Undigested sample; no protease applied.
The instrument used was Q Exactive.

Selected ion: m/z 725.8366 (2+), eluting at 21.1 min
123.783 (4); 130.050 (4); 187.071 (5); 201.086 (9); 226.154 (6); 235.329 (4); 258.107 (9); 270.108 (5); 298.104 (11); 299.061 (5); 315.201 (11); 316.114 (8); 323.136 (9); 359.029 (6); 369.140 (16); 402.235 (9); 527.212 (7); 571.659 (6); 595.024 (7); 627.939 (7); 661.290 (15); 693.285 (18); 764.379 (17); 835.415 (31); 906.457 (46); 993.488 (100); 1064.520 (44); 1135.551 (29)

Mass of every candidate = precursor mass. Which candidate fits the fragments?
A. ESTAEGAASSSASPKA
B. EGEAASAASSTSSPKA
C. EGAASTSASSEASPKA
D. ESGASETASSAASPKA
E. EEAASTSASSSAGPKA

EGEAASAASSTSSPKA (B).

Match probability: 0.99
Marked peaks: {"b2": 187.071, "internal EA": 201.086, "internal PK": 226.154, "internal GEA": 258.107, "b3-18": 298.104, "y3": 315.201, "b3": 316.114, "b4-18": 369.140, "y4": 402.235, "b6-18": 527.212, "y8": 764.379, "y9": 835.415, "y10": 906.457, "y11": 993.488, "y12": 1064.520, "y13": 1135.551}